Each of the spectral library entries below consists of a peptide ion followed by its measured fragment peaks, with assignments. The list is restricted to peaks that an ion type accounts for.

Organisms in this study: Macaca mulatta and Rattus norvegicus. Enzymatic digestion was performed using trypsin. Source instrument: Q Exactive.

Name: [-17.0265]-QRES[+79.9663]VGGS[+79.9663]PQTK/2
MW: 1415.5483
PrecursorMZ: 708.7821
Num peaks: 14
129.102 71 y1-H2O
130.086 14 y1-NH3
147.112 37 y1
230.149 13 y2-H2O
248.159 33 y2
268.139 10 b2
397.184 17 b3
466.203 24 b4-H3PO4
473.270 62 y4
565.272 28 b5-H3PO4
656.333 14 y7-H3PO4
659.790 100 precursor-H3PO4++
846.309 35 b8-H3PO4
1071.427 14 b10-H3PO4
Chance of being right: 99%

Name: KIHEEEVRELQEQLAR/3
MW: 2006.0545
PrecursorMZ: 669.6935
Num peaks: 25
175.119 23 y1
224.175 6 b2-H2O
242.185 5 b2
251.150 8 int. IH
267.107 12 int. HE
342.211 6 y3-NH3
361.231 7 b3-H2O
379.243 5 b3
487.297 8 y4
589.298 66 y14+++
616.342 5 y5
621.350 26 y10++
626.990 5 y15+++
664.013 8 precursor-NH3+++
685.870 8 y11++
744.395 6 y6
750.393 30 y12++
766.371 5 b6
805.909 5 y13-H2O++
806.398 8 y13-NH3++
814.913 63 y13++
874.931 6 y14-NH3++
883.442 100 y14++
939.984 27 y15++
986.519 6 y8
Chance of being right: 99%